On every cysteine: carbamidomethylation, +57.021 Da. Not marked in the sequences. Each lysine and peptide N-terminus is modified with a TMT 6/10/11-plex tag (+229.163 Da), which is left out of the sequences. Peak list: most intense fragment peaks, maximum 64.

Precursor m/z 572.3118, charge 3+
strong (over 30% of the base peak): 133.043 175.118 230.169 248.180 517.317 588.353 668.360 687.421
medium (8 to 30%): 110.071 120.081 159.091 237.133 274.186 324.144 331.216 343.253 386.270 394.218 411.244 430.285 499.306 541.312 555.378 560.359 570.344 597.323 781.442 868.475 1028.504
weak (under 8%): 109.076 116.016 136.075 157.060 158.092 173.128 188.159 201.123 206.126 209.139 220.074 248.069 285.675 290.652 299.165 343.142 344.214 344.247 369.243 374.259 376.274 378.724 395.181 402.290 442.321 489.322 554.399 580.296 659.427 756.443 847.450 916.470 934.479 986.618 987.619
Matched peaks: 175.118 (y1); 274.186 (y2); 411.244 (y3); 206.126 (y3^2); 597.323 (y4); 299.165 (y4^2); 668.360 (y5); 781.442 (y6); 868.475 (y7); 1028.504 (y8); 331.216 (b1); 430.285 (b2); 517.317 (b3); 588.353 (b4); 687.421 (b5); 847.450 (b6); 934.479 (b7); 158.092 (y1-NH3); 394.218 (y3-NH3); 580.296 (y4-NH3); 290.652 (y4-NH3^2); 499.306 (b3-H2O); 570.344 (b4-H2O); 916.470 (b7-H2O); 402.290 (a2); 489.322 (a3); 560.359 (a4); 659.427 (a5); 173.128 (int SL-CO); 201.123 (int SL); 209.139 (int HV-CO); 220.074 (int CS-CO); 237.133 (int HV); 248.069 (int CS); 324.144 (int WH); 395.181 (int AWH); 110.071 (Imm-H); 133.043 (Imm-C(cam)); 159.091 (Imm-W); 230.169 (whole tag)
Best candidate: TVSAVCSLAWHVR, almost certain
Error: -3.0 ppm
Intensity explained: 77%
Protein: Round spermatid basic protein 1-like (Rsbn1l, D3Z0K6)
Position in protein: 655-667
Organism: Mus musculus
Neutral mass: 1713.914 Da
Residues whose order the peaks leave open: none

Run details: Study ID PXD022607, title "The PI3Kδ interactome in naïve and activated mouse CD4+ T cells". Taxonomy: Mus musculus. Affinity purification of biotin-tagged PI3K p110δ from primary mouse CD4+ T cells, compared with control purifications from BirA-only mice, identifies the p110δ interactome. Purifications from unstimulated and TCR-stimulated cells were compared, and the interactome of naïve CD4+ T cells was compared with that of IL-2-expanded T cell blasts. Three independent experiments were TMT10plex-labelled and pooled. Recorded for this sample: material: CD4+ T cell blasts; extract: streptavidin affinity purification; mixed: p110δ-AviTag vs control pull-down, unstimulated vs TCR-stimulated. Proteolysis: trypsin. Instrument and fragmentation method: Q Exactive Plus, HCD.